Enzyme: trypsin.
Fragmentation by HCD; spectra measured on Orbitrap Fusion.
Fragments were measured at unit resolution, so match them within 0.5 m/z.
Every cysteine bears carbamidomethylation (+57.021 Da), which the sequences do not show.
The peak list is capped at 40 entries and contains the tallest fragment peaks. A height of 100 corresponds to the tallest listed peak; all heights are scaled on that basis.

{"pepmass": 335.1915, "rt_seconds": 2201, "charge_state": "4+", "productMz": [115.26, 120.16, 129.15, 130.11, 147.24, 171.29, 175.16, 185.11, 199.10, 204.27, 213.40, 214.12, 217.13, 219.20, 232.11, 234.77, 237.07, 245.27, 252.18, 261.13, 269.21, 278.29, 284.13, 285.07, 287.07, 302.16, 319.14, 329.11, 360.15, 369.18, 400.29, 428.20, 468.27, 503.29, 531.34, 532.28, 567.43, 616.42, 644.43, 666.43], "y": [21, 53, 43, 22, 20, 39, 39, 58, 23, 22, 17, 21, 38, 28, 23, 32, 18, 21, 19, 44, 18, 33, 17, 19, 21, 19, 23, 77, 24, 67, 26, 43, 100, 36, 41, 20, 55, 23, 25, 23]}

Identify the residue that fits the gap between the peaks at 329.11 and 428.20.
The gap comes to 99.09. The residue that fits is valine (V), residue mass 99.07.

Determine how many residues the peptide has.
12 amino acid residues.

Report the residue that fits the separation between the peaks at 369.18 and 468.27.
Subtraction gives 99.09, which matches the residue mass of valine (V) (99.07).

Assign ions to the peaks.
175.16 is y_1 +R, 232.11 is y_2 +G, 369.18 is y_3 +H, 185.11 is y_3^2, 468.27 is y_4 +V, 234.77 is y_4^2, 567.43 is y_5 +V, 284.13 is y_5^2, 666.43 is y_6 +V, 329.11 is b_3 +DGR, 428.20 is b_4 +V, 214.12 is y_2-H2O, 120.16 is imm. F

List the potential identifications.
  DGRVPFVVVHGR (secure)

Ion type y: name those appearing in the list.
y1, y2, y3, y4, y5 and y6.